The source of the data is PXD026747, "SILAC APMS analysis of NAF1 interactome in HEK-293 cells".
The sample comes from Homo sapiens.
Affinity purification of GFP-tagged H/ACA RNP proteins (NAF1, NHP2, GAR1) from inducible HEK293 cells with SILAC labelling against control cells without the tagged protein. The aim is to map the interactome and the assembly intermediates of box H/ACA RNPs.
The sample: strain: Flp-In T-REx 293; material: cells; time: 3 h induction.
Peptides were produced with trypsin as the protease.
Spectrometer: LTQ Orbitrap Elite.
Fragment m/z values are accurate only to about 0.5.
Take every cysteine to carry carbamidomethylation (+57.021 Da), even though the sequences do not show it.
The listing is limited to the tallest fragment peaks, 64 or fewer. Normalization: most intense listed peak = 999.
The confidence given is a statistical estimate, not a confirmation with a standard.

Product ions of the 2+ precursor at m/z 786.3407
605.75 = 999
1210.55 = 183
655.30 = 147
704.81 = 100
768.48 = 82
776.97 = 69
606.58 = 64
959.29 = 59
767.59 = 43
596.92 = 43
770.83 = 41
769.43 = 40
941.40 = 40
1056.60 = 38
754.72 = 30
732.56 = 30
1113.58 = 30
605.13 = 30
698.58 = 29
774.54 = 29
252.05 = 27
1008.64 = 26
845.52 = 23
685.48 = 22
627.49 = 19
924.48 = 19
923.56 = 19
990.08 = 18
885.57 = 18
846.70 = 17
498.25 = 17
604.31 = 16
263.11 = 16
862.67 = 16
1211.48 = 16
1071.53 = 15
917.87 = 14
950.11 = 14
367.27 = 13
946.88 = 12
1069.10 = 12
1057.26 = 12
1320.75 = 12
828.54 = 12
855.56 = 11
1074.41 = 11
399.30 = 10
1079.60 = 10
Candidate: FDVPGDENAEMDAR(+6) (99%)
Modified residues: a heavy SILAC label on R14 | Formula: C58[13C]6H96N18O26S | Calculated mass: 1570.6665 Da | Error: +0.2 ppm | Explained intensity: 60% | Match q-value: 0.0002 | Protein: Ras GTPase-activating-like protein IQGAP1 (IQGAP1, P46940) | Species: Homo sapiens
Identified fragments:
y2	252.05
y11-H2O++	596.92
y11++	605.75
y12++	655.30
y6	698.58
a7	732.56
y8	941.40
y10	1113.58
y11	1210.55
y11 iso1	1211.48